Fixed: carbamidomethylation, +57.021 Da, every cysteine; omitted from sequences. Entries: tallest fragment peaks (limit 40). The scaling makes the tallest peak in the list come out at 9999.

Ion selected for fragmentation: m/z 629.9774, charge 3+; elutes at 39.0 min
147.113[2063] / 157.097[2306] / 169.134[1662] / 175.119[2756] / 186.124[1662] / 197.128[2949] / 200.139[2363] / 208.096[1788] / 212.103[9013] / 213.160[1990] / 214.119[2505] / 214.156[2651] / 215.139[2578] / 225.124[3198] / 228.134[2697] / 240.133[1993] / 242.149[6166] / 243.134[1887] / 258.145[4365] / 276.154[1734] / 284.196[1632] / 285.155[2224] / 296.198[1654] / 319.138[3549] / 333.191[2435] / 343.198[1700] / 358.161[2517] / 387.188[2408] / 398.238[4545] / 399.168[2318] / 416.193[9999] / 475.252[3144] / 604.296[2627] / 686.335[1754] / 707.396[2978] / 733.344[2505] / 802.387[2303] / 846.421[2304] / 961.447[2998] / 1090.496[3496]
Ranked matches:
- LQLEDAKEDLEEAQEK, almost certain, 99%
Mods: none; Theoretical neutral mass: 1886.9109 Da; Precursor mass error: -0.3 ppm; Cleavages seen: 9 of 15; Measured neutral mass: 1886.910 Da; Residues whose order the peaks leave open: L1-Q2, L3-K7, A13-Q14
Peak annotations: {"y1": 147.113, "a2": 214.156, "b2-NH3": 225.124, "b2": 242.149, "y2-H2O": 258.145, "y2": 276.154, "y6-H2O++": 358.161, "y3-NH3": 387.188, "y4": 475.252, "y5": 604.296, "y6": 733.344, "y7": 846.421, "y8": 961.447, "y9": 1090.496}

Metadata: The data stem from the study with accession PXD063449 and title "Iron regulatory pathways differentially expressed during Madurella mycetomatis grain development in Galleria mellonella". Sampled organism(s): Madurella mycetomatis. Recorded for this sample: strain: MM55; material: mycelia; treatment: iron limitation; time: 7 days; medium: iron-deplete yeast nitrogen base with glucose and glutamine, pH 6.5; extract: SDS lysate, FASP tryptic digest. Protease used: trypsin. Mass spectrometer Q Exactive, fragmentation HCD.